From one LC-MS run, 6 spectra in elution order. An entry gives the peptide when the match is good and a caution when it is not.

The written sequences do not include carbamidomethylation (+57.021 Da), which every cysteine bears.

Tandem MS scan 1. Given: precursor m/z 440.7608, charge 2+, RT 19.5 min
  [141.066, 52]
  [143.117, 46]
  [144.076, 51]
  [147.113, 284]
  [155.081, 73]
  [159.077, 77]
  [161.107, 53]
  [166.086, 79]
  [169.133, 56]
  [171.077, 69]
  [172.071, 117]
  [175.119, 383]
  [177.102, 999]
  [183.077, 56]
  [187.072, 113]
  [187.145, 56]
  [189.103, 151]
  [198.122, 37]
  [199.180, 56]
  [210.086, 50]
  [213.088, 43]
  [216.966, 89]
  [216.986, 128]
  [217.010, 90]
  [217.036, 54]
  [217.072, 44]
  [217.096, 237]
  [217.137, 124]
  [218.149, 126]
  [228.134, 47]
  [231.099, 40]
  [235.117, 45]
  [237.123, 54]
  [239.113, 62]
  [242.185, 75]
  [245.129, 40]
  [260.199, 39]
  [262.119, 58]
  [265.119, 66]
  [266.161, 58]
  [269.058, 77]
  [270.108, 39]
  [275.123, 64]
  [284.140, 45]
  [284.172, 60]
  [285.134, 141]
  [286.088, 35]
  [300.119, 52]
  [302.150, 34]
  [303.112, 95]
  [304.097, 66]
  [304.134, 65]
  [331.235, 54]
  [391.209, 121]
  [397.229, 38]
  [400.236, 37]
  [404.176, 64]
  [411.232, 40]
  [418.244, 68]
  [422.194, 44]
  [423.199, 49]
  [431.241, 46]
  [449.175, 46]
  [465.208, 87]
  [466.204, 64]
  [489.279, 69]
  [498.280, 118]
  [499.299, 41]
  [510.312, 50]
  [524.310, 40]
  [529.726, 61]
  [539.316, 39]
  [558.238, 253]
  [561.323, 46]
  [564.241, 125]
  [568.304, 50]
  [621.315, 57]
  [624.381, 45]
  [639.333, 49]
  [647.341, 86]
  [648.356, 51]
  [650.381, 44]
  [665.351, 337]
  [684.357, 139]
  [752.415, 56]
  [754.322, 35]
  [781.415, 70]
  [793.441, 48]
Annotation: 147.113 -> y1; 242.185 -> b2; 260.199 -> y2; 524.310 -> y4; 621.315 -> b5; 639.333 -> y5; 752.415 -> y6
Rank 1: KIDTYLK
Confidence: about even, 55%

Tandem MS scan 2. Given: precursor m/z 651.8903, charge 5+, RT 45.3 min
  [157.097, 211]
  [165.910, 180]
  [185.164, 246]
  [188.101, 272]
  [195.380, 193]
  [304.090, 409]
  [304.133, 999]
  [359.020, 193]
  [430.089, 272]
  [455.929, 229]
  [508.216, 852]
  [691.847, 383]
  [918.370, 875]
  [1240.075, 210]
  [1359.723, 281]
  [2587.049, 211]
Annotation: 157.097 -> b2; 508.216 -> b9(2+); 918.370 -> b8
Rank 1: GVVSDHCYPFSGHGRDEAVPAPPCMMHSR at M+2
Confidence: about even, 60%

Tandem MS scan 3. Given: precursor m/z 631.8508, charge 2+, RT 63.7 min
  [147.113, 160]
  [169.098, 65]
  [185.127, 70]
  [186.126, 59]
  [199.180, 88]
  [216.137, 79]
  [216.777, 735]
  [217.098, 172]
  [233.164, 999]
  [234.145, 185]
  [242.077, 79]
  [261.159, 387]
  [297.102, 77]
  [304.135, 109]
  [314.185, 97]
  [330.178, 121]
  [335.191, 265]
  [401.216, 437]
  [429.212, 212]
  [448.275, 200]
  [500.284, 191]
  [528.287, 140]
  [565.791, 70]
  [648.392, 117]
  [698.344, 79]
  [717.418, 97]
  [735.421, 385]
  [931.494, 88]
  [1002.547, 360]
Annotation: 147.113 -> y1; 185.127 -> int(LA); 216.137 -> y2-H2O; 233.164 -> a2; 234.145 -> y2; 261.159 -> b2; 314.185 -> b3-H2O; 335.191 -> y3; 401.216 -> a4; 429.212 -> b4; 448.275 -> y4; 500.284 -> a5; 528.287 -> b5; 648.392 -> y6; 698.344 -> b7-H2O; 717.418 -> y7-H2O; 735.421 -> y7; 931.494 -> y9; 1002.547 -> y10
Rank 1: FLAN(-nh3)VSTVLTSK
Confidence: more likely than not, 75%

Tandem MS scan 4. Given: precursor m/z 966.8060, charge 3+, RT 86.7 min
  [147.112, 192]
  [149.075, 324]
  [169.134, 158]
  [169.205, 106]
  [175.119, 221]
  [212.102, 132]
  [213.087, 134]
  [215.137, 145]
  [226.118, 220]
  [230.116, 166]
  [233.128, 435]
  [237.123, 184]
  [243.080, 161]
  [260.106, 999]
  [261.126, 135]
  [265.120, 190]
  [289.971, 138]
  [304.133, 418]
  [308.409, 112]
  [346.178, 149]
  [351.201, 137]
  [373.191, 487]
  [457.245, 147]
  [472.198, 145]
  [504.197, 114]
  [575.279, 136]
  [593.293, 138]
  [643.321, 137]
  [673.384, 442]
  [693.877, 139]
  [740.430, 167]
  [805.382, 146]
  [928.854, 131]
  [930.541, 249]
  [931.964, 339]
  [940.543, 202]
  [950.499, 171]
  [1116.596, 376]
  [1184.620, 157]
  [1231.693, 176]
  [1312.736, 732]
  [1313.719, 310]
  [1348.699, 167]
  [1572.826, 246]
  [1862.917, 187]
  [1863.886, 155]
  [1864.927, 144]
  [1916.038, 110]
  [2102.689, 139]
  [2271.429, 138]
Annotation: 147.112 -> y1; 243.080 -> b2-NH3; 260.106 -> b2; 373.191 -> b3; 740.430 -> y6; 931.964 -> y15(2+); 940.543 -> y8; 1862.917 -> y15
Rank 1: MQLASFLEDPQYQDQYSLHTEIIK at M+1
Confidence: highly likely, 90%
Elemental formula: C130H197N31O42S | Theoretical neutral mass: 2896.3953 Da | Matched intensity: 24% | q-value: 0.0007 | From protein: RAB11-binding protein RELCH (RELCH, A0A3Q1M6S1) | Organism: Bos taurus | Order taken from the database: M1-Q2, A4-D9, P10-Y16, S17-L18, H19-I23

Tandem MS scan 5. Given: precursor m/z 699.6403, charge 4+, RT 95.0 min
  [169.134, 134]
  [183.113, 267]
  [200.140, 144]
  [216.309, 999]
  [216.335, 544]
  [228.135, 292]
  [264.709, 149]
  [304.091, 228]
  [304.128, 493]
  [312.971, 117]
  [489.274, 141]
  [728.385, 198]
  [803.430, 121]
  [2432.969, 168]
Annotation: 200.140 -> a2; 228.135 -> b2; 489.274 -> y4; 728.385 -> y12(2+); 803.430 -> y6
Rank 1: LNYTRPGLPVLNPELLEAWKNEVK at M+2
Confidence: about even, 60%

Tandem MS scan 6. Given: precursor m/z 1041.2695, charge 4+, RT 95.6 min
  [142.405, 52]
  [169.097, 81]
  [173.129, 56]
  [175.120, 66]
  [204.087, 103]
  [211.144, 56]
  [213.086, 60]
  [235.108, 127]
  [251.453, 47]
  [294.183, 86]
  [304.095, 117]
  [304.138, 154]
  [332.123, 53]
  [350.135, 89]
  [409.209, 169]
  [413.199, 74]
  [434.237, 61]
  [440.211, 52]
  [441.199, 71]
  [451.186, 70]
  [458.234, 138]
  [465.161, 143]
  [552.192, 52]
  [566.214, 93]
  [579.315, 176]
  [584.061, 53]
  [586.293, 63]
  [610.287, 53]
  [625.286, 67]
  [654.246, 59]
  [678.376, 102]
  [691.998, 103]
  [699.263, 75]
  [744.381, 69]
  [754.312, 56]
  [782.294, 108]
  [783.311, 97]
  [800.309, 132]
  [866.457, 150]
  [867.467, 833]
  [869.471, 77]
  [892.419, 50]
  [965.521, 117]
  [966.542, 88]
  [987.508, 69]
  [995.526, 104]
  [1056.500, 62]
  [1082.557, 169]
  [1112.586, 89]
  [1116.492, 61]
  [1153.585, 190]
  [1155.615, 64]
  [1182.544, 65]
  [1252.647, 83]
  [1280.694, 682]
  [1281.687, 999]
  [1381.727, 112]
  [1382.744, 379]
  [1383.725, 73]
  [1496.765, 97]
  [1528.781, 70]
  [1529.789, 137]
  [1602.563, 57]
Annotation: 175.120 -> y1; 434.237 -> y8(2+); 440.211 -> int(PDVQ); 458.234 -> y4; 586.293 -> y5; 610.287 -> b5-H2O; 867.467 -> y8; 995.526 -> y9; 1056.500 -> b10; 1082.557 -> y10; 1153.585 -> y11; 1182.544 -> b12-H2O
Rank 1: YTLSYTAGAQGSPLSDPDVQITGNNIMLVASQPALQGPER at M+2
Confidence: about even, 50%
Could also be: YTLSYTAGAQGSPLSDPDVQITGN(deam)NIMLVASQPALQGPER at M+1 (less likely, 15%); YTLSYTAGAQGSPLSDPDVQITGNN(deam)IMLVASQPALQGPER at M+1 (less likely, 15%)
The extra dalton could be deamidation or an isotope peak.
From protein: Basement membrane-specific heparan sulfate proteoglycan core protein (HSPG2, A0AAA9TDR0) | Organism: Bos taurus

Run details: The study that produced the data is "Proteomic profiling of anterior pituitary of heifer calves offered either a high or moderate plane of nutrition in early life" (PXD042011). The biological source of the sample is Bos taurus. The sample: material: anterior pituitary; time: 21 weeks of age. Protease: trypsin. These are HCD spectra acquired on Q Exactive HF.